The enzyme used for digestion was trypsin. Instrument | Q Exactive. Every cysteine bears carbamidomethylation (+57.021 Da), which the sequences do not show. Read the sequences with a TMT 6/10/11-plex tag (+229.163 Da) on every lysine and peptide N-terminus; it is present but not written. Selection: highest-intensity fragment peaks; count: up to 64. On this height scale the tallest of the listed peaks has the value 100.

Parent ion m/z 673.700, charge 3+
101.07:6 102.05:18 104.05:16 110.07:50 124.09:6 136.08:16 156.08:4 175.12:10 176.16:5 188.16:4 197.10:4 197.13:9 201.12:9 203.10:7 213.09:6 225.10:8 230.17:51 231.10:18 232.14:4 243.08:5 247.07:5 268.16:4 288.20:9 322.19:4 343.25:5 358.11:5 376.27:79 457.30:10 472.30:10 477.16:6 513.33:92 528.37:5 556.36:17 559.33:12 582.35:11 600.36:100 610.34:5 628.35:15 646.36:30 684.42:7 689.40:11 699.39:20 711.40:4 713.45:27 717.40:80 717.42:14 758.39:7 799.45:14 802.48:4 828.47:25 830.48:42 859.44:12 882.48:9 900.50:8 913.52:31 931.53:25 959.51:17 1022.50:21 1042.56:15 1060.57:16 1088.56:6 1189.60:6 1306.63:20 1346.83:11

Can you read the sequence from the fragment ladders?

The 3+ precursor at m/z 673.700 corresponds to a neutral mass of 2018.078 Da.

y series (read from the C-terminus; start 19.018, water plus a proton):
y1 376.27: +357.25 = K(+229.16)
y2 513.33: +137.06 = H
y3 600.36: +87.03 = S
y4 713.45: +113.09 = L/I
y5 828.47: +115.02 = D
y6 959.51: +131.04 = M
y7 1088.56: +129.05 = E
y8 1189.60: +101.04 = T
Remaining mass between the last y ion and MH+: 829.49 = unidentified residues

b series, read from the N-terminus, starting from a proton (1.007):
b2 472.30: +471.29 = a gap that could be E + L/I, after taking off the terminal +229.16
b3 559.33: +87.03 = S
b4 646.36: +87.03 = S
b5 717.40: +71.04 = A
b6 830.48: +113.08 = L/I
b7 931.53: +101.05 = T
b8 1060.57: +129.04 = E
b10 1306.63: +246.06 = a gap that could be D + M

From these steps alone: <471.29>SSALTEMDLSHK. Any L could be I.

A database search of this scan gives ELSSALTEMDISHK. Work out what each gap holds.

Gap 471.29 -> (+229.16)-EL (471.290)
Calculated mass 2018.076 Da; observed 2018.078 Da.

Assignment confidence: 95%
Ion assignments: 102.05 Imm-E | 104.05 Imm-M | 110.07 Imm-H | 197.10 internal-SH-28 | 201.12 internal-LS | 203.10 internal-TE-28 | 213.09 internal-TE-18 | 225.10 internal-SH | 230.17 cleaved tag | 231.10 internal-TE | 247.07 internal-MD | 376.27 y1 | 472.30 b2 | 477.16 internal-TEMD | 513.33 y2 | 559.33 b3 | 582.35 y3-18 | 600.36 y3 | 628.35 b4-18 | 646.36 b4 | 689.40 a5 | 699.39 b5-18 | 713.45 y4 | 717.40 b5 | 802.48 a6 | 828.47 y5 | 830.48 b6 | 913.52 b7-18 | 931.53 b7 | 959.51 y6 | 1042.56 b8-18 | 1060.57 b8 | 1088.56 y7 | 1189.60 y8 | 1306.63 b10